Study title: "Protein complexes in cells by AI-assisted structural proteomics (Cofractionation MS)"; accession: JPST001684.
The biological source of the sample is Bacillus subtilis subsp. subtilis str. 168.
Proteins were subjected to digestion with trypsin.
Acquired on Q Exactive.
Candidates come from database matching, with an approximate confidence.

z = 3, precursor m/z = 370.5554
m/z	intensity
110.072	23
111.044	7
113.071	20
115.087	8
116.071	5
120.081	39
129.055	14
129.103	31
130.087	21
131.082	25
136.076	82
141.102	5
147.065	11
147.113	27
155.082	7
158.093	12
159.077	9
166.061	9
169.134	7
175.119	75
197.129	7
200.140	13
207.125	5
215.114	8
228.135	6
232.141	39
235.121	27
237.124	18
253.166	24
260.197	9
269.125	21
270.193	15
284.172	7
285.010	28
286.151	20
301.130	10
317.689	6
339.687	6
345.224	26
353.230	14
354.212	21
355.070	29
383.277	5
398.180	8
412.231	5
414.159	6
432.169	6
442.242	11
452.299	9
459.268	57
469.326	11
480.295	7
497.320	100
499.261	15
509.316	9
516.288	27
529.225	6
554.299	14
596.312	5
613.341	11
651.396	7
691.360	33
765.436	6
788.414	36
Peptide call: IRINPGNIGR
Assignment confidence: confident
Not ruled out: none
Modified residues: none
Formula: C47H84N18O13
Monoisotopic mass: 1108.6465 Da
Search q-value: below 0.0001
Protein: 4-hydroxy-3-methylbut-2-en-1-yl diphosphate synthase (flavodoxin) (ispG, P54482)
Position in protein: 105-114
Organism: Bacillus subtilis
Residues whose order the peaks leave open: I1-R2
Annotation:
* 175.119 = y1
* 232.141 = y2
* 345.224 = y3
* 459.268 = y4
* 516.288 = y5
* 613.341 = y6
* 270.193 = b2
* 383.277 = b3
* 497.320 = b4
* 651.396 = b6
* 765.436 = b7
* 158.093 = y1-NH3
* 215.114 = y2-NH3
* 442.242 = y4-NH3
* 499.261 = y5-NH3
* 596.312 = y6-NH3
* 253.166 = b2-NH3
* 480.295 = b4-NH3
* 317.689 = b6-NH3(2+)
* 469.326 = a4
* 269.125 = int. NPG